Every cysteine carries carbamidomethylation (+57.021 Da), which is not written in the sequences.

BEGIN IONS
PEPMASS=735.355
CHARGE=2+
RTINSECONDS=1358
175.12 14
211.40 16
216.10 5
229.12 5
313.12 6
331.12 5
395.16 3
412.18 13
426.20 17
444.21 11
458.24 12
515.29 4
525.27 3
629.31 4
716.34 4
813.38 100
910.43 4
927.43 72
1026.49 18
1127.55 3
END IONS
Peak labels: 175.12: y_1; 458.24: y_4; 629.31: y_6; 716.34: y_7; 813.38: y_8; 927.43: y_9; 1026.49: y_10; 1127.55: y_11; 229.12: b_2; 444.21: b_4; 426.20: b_4-H2O; 525.27: b_5-H2O; 216.10: int(NT); 313.12: int(DNT-H2O); 331.12: int(DNT)
Possible sequences:
- IDNTVNPSGNPADR (99%)
Theoretical neutral mass: 1468.6906 Da
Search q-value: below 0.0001
From protein: Uncharacterized protein (BruAb1_1095, Q57D48)
Location: 368-381
Protein's organism: Brucella abortus
Residues whose order the peaks leave open: I1-D2, G9-N10, P11-D13

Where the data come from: This one is from Brucella abortus. The protein sample was treated with trypsin for digestion. The spectra were recorded on Q Exactive.